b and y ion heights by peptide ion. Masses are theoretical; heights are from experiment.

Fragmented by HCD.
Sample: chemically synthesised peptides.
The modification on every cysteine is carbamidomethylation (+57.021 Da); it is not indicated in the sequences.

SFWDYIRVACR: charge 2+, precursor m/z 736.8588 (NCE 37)
175.119 38 y1
235.108 19 b2
331.182 4 y5^2+
335.150 4 y2
406.187 14 y3
421.187 5 b3
469.255 100 y7^2+
505.255 23 y4
526.769 12 y8^2+
536.214 13 b4
619.809 11 y9^2+
693.343 6 y10^2+
699.277 4 b5
937.504 4 y7
968.462 8 b7
1052.531 7 y8
1138.568 5 b9
1298.599 4 b10

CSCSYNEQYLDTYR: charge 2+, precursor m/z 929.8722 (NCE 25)
175.119 21 y1
248.070 30 b2
338.182 23 y2
408.101 38 b3
439.230 45 y3
495.133 25 b4
554.257 95 y4
658.196 12 b5
667.341 70 y5
772.239 15 b6
806.341 34 y12^2+
830.404 94 y6
849.857 3 y13^2+
901.281 25 b7
958.463 67 y7
1029.340 20 b8
1087.505 48 y8
1192.403 18 b9
1201.548 100 y9
1305.487 14 b10
1364.612 38 y10
1420.514 4 b11
1451.644 33 y11
1611.674 11 y12

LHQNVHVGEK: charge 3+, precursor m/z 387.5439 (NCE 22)
147.113 43 y1
251.150 100 b2
285.156 17 y5^2+
333.177 22 y3
365.193 40 b6^2+
414.727 12 b7^2+
432.245 53 y4
455.741 69 y8^2+
493.252 12 b4
507.759 50 b9^2+
524.270 88 y9^2+
569.304 17 y5
592.320 15 b5

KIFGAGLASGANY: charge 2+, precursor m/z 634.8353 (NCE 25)
182.081 61 y1
242.186 15 b2
296.124 100 y2
344.213 1 b7^2+
367.161 7 y3
379.732 3 b8^2+
389.255 23 b3
423.248 2 b9^2+
424.183 12 y4
446.276 3 b4
451.758 9 b10^2+
487.277 17 b11^2+
511.215 26 y5
517.313 31 b5
544.298 30 b12^2+
574.335 8 b6
582.252 22 y6
687.419 43 b7
695.336 3 y7
752.357 10 y8
758.456 55 b8
823.394 3 y9
845.488 28 b9
880.416 10 y10
902.509 24 b10
973.547 82 b11
1027.484 10 y11
1087.589 34 b12
1140.568 1 y12